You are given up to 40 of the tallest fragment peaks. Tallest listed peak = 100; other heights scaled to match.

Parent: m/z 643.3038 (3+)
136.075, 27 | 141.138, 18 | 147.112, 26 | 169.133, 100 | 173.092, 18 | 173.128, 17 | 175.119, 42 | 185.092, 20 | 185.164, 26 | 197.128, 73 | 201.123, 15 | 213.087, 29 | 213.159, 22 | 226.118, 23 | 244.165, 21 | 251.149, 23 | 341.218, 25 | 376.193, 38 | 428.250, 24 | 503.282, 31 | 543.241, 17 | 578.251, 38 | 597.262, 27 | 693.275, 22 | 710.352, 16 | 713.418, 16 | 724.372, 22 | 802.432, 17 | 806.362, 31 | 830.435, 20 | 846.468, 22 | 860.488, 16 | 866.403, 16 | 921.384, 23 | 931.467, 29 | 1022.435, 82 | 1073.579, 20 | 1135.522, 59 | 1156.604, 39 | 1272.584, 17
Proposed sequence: [Delta:H(2)C(2)]-VASGSDLHLTDIDSDSNR [0.85]
Mods: an acetaldehyde adduct on the N-terminus
Calculated monoisotopic mass: 1926.8919 Da
Precursor mass error: -1.2 ppm
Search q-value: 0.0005
Protein: Unconventional myosin-XVIIIa (Myo18a, Q9JMH9)
Protein positions: 70-87
Protein's organism: Mus musculus
Precursor neutral mass: 1926.890 Da
Order taken from the database: V1-A2, S3-D6, S14-D15, S16-N17
Fragment annotation:
a2 169.133
y1 175.119
b2 197.128
int. LH 251.149
y3 376.193
b6 543.241
y5 578.251
y6 693.275
y7 806.362
y8 921.384
y9 1022.435
y10 1135.522
y11 1272.584

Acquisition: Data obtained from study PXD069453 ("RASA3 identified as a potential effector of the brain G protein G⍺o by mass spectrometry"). The analysed material came from Mus musculus. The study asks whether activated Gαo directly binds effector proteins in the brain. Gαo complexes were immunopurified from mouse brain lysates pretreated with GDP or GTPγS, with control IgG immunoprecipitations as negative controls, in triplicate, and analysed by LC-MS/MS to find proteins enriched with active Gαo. Sample details: material: whole brain lysate immunoprecipitate; treatment: anti-Gαo IP, GDP; dose: 100 µM nucleotide; extract: gel plug in-gel tryptic digest. enzyme=trypsin. Instrument and fragmentation method: Q Exactive Plus, HCD.